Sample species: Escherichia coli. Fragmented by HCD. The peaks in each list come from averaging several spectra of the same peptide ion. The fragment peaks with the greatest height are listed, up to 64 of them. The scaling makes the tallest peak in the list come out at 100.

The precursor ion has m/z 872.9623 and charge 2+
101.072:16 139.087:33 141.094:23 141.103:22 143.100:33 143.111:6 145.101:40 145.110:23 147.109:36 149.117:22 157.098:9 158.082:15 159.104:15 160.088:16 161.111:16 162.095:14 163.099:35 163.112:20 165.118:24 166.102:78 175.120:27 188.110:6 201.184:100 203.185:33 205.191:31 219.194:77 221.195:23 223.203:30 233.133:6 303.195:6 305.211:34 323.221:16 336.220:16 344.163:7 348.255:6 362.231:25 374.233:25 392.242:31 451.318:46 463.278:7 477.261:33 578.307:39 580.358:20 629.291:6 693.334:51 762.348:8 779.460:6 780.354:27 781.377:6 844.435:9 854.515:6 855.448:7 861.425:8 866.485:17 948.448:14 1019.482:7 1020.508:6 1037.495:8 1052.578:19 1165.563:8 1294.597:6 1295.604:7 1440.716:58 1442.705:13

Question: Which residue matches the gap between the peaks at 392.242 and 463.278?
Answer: The residue matching the gap of 71.036 is alanine (A), residue mass 71.037.

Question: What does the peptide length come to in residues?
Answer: Number of residues: 11.

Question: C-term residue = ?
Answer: Lysine (K).

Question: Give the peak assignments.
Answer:
y1 +K(itraq8)	451.318
y2 +E	580.358
y4 +AQ	779.460
y5 +S	866.485
y7 +SV	1052.578
b1 +(itraq8)-S	392.242
b2 +A	463.278
b3 +D	578.307
b4 +D	693.334
b5 +S	780.354
b8 +VSA	1037.495
b9 +Q	1165.563
b10 +E	1294.597
b5-H2O	762.348
b6-H2O	861.425
b7-H2O	948.448
b8-H2O	1019.482
immonium Q	101.072
tag ion	305.211
b10 iso1	1295.604

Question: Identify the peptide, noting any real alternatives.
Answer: (itraq8)-SADDSVSAQEK(itraq8)
Probability correct: 99%

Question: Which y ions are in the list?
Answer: y1, y2, y4, y5 and y7.

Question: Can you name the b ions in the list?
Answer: b1, b2, b3, b4, b5, b8, b9 and b10.

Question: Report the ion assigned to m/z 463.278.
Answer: m/z 463.278 is identified as b2, representing the first 2 residues (SA), charge 1+.